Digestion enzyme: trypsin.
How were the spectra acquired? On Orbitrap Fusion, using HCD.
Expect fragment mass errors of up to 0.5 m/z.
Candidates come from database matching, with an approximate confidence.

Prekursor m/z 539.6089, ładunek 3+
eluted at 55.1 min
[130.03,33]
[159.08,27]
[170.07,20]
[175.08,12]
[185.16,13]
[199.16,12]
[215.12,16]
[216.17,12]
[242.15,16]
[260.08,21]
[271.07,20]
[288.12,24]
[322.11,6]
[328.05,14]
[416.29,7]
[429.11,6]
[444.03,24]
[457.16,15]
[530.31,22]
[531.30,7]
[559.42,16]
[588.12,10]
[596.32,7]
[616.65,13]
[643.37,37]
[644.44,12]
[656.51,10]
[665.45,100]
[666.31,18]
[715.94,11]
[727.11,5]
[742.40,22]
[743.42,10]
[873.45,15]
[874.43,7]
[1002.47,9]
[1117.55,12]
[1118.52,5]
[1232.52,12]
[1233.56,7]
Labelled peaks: 175.08 [y1]; 416.29 [y3]; 530.31 [y4]; 643.37 [y5]; 322.11 [y5^2+]; 742.40 [y6]; 873.45 [y7]; 1002.47 [y8]; 1117.55 [y9]; 559.42 [y9^2+]; 1232.52 [y10]; 616.65 [y10^2+]; 444.03 [y11^3+]; 715.94 [y12^2+]; 429.11 [b7-18^2+]; 260.08 [a2]; 271.07 [y2-17 or b2-17]; 288.12 [y2 or b2]; 656.51 [y11-18^2+ or b11-18^2+]; 665.45 [y11^2+ or b11^2+]; 159.08 [imm(W)]; 531.30 [y4 isotope]; 644.44 [y5 isotope]; 743.42 [y6 isotope]; 874.43 [y7 isotope]; 1118.52 [y9 isotope]; 1233.56 [y10 isotope]
Best hit: WTPDDEMVLNKLR
Conf.: 99%
Mods: none
Calculated mass: 1615.8028 Da
Share of listed intensity explained: 71%
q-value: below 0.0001
Precursor neutral mass: 1615.805 Da